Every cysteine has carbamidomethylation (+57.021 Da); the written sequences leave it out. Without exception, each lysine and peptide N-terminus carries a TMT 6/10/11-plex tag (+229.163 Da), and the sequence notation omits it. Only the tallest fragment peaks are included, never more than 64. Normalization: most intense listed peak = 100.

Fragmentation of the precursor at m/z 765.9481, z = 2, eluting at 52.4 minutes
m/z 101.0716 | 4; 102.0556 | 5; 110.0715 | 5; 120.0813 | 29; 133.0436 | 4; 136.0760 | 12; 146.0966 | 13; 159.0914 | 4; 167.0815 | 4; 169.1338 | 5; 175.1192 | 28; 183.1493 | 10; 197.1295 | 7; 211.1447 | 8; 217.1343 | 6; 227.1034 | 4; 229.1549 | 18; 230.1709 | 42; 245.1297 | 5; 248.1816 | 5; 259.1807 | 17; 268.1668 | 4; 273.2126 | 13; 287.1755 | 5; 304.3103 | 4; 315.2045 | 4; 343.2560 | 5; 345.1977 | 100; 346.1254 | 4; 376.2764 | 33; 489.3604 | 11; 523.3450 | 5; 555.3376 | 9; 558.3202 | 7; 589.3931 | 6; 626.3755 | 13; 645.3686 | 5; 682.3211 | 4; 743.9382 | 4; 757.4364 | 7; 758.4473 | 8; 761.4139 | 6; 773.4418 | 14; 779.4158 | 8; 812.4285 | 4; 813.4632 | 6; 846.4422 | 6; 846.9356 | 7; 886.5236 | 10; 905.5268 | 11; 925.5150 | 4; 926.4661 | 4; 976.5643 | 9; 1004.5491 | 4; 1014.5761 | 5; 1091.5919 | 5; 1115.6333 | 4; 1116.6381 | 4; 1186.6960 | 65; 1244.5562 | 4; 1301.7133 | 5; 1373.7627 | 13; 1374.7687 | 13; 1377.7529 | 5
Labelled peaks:
y1 +R	175.1192
y5	645.3686
y6 +L	758.4473
y7 +F	905.5268
y8 +A	976.5643
y10 +PL	1186.6960
b1 +D	345.1977
b3 +PL	555.3376
b4 +A	626.3755
b5 +F	773.4418
b6 +L	886.5236
b7 +Q	1014.5761
b8 +T	1115.6333
parent-17^2	757.4364
PL-28 internal	183.1493
PL internal	211.1447
Q immonium	101.0716
F immonium	120.0813
tag ion	230.1709
b8 isotope	1116.6381
Proposed peptide: DPLAFLQTLQR (very strong, 99%)
Theoretical neutral mass: 1529.8769 Da | Share of listed intensity explained: 54% | Bond coverage: 8 of 10 | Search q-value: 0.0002 | Protein match: 25/26-hydroxycholesterol 7alpha-hydroxylase (Cyp7b1, A6IHA6) | Protein positions: 63-73 | Organism: Rattus norvegicus

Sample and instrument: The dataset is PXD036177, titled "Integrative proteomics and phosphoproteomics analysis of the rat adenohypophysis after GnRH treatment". Sampled organism(s): Rattus norvegicus. Sample conditions: material: adenohypophysis; multiplexed conditions: negative control and GnRH (gonadorelin) treated. Digestion was done with trypsin. Fragment spectra were generated by HCD and measured on Q Exactive HF.